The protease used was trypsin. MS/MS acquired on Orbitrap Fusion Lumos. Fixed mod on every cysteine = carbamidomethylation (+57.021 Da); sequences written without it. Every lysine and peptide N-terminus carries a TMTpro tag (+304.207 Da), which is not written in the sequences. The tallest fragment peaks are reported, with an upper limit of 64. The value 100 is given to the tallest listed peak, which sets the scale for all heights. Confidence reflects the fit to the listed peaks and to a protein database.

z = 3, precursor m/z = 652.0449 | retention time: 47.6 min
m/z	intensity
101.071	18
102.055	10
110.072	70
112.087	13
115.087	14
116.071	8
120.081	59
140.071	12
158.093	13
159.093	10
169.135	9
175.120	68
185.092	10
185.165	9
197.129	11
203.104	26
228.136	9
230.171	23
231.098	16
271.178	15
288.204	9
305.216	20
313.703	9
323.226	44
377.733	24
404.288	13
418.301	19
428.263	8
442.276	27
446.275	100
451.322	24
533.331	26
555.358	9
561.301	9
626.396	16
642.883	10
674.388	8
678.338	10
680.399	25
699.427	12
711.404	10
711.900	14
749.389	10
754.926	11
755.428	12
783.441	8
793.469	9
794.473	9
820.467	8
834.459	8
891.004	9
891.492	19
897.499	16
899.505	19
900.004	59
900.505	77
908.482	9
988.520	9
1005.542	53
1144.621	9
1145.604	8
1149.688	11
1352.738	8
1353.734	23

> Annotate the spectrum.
{"175.120": "y1 +R", "288.204": "y2 +I", "446.275": "y4 +GT", "561.301": "y5 +D", "674.388": "y6 +I", "908.482": "y8 +SF", "1005.542": "y9 +P", "711.404": "y12^2+ +FLR", "404.288": "b1 +V", "533.331": "b2 +E", "680.399": "b3 +F", "754.926": "b10^2+", "783.441": "b11^2+ +G", "158.093": "y1-17", "271.178": "y2-17", "428.263": "y4-18", "988.520": "y9-17", "1144.621": "y10-17", "102.055": "Imm-E", "112.087": "Imm-R-17", "120.081": "Imm-F", "305.216": "cleaved tag", "711.900": "y12^2+ M+1", "755.428": "b10^2+ M+1"}

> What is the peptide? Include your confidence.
{"VEFLRPSFIDGTIR": 0.99}

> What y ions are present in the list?
y1, y2, y4, y5, y6, y8, y9 and y12.

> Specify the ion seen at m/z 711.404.
The peak at m/z 711.404 is assigned to y12^2+, which represents the last 12 residues (FLRPSFIDGTIR), charge 2+.

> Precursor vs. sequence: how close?
The calculated m/z equals 652.0409; accordingly, the error equals +6.2 ppm.

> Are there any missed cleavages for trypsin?
No.